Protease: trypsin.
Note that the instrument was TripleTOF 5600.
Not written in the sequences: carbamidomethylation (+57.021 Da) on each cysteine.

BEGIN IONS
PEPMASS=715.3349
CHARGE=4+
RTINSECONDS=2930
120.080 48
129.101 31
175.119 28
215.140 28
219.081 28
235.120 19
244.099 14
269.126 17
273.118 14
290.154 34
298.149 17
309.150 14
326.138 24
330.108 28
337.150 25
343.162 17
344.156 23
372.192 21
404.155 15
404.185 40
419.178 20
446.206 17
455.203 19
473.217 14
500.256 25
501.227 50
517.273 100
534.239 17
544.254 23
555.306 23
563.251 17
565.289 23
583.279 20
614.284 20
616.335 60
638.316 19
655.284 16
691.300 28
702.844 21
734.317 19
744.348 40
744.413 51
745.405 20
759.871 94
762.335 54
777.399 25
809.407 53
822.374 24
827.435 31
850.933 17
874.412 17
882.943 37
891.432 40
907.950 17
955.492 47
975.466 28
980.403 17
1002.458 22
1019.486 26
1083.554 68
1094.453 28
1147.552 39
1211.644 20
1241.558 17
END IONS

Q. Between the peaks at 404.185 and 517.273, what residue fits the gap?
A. Here the gap is 113.088, a match for leucine or isoleucine (L/I) with its residue mass of 113.084.

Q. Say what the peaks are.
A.
175.119,y1
404.185,y3
517.273,y4
616.335,y5
744.413,y6
891.432,y7
1019.486,y8
1147.552,y9
638.316,y10(2+)
702.844,y11(2+)
759.871,y12(2+)
809.407,y13(2+)
882.943,y14(2+)
975.466,y16(2+)
344.156,b5
691.300,b8
762.335,b9
980.403,b11
1094.453,b12
273.118,y2-17
500.256,y4-17
827.435,y7-64
874.412,y7-17
955.492,y8-64
1002.458,y8-17
1083.554,y9-64
1211.644,y10-64
777.399,y13-64(2+)
850.933,y14-64(2+)
473.217,b6-18
544.254,b7-18
343.162,int. VNE
404.155,int. QQM(+15.99)
120.080,Imm-F

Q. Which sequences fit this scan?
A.
1) AGAGSFAEAM(+15.99)ANFVNEKQQM(+15.99)QVLNDR [0.99]

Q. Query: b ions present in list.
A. b5, b8, b9, b11 and b12.

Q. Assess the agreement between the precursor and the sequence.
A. -0.6 ppm, based on a calculated m/z of 715.3354.

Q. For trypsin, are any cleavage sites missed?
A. Cleavage did not occur after K17; the total is 1.

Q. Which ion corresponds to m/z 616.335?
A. The ion y5 gives the peak at m/z 616.335; it corresponds to the last 5 residues (VLNDR), charge 1+.